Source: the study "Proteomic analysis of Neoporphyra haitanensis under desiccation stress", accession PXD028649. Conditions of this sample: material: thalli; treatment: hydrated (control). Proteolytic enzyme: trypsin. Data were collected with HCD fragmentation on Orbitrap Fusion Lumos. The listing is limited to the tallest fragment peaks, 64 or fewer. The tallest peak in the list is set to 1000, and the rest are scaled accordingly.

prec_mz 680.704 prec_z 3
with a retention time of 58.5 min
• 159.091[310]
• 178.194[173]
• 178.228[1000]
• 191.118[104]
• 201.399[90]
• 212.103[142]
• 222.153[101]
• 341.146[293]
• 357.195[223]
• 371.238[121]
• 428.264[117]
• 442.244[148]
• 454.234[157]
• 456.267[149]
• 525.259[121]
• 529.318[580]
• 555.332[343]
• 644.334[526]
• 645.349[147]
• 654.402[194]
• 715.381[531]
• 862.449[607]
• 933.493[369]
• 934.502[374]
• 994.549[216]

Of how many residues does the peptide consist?
Number of residues: 19.

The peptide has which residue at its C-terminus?
R, that is, arginine.

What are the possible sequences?
  LGWVVVPNELAFADGTPVR | confident

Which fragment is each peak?
371.238 = y3; 529.318 = y5; 644.334 = y6; 715.381 = y7; 862.449 = y8; 933.493 = y9; 357.195 = b3; 456.267 = b4; 555.332 = b5; 654.402 = b6; 994.549 = b9; 212.103 = int PN; 341.146 = int PNE; 454.234 = int PNEL; 159.091 = W immonium; 934.502 = y9 M+1

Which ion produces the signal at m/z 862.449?
m/z: 862.449 | Ion: y8 | Description: the last 8 residues (FADGTPVR), charge 1+

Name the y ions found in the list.
y3, y5, y6, y7, y8 and y9.

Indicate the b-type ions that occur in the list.
b3, b4, b5, b6 and b9.

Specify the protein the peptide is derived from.
Uncharacterized protein (I4F81_006830, A0ACC3C2U9, Pyropia yezoensis), residues 302 to 320.